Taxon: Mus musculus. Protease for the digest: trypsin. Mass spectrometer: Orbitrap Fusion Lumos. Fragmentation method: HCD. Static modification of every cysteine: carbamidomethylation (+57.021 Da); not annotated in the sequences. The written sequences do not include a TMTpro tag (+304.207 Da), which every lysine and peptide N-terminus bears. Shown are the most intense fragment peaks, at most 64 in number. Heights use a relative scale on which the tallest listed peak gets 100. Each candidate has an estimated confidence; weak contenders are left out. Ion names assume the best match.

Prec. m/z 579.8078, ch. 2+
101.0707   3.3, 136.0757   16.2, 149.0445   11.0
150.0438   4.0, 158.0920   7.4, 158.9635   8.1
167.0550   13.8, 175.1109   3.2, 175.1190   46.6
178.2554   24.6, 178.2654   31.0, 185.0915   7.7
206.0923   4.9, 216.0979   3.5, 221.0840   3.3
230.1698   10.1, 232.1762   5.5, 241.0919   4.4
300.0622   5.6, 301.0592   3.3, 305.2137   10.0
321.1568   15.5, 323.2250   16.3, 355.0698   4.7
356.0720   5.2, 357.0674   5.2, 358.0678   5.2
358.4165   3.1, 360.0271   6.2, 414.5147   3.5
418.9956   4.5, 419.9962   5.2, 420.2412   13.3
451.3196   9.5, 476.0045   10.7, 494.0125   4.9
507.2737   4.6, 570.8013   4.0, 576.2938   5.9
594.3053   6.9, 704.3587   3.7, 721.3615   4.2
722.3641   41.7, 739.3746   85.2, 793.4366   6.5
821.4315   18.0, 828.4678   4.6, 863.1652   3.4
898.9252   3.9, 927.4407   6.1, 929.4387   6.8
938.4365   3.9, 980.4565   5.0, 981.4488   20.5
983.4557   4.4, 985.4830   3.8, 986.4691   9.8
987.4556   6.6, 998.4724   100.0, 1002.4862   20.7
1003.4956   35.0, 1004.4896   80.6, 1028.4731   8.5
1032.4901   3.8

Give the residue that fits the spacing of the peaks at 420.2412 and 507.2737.
The observed gap, 87.0325, agrees with the residue mass of serine (S), 87.0320.

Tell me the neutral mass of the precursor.
Neutral mass = 2 × (m/z − 1.00728) = 1157.601 Da.

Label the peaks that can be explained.
y1 +R = 175.1190, y6 = 739.3746, b1 +D = 420.2412, b2 +S = 507.2737, b3 +S = 594.3053, b4 +Q = 722.3641, b5 +V = 821.4315, y1-NH3 = 158.0920, y2-NH3 = 321.1568, y6-H2O = 721.3615, b3-H2O = 576.2938, b4-H2O = 704.3587, a5 = 793.4366, parent-H2O++ = 570.8013, imm(Q) = 101.0707, imm(Y) = 136.0757, whole tag = 305.2137

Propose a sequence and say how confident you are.
DSSQVYR (high)

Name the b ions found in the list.
b1, b2, b3, b4 and b5.

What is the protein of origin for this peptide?
Protein phosphatase 1 regulatory subunit 3A (Ppp1r3a, Q99MR9), residues 888 to 894.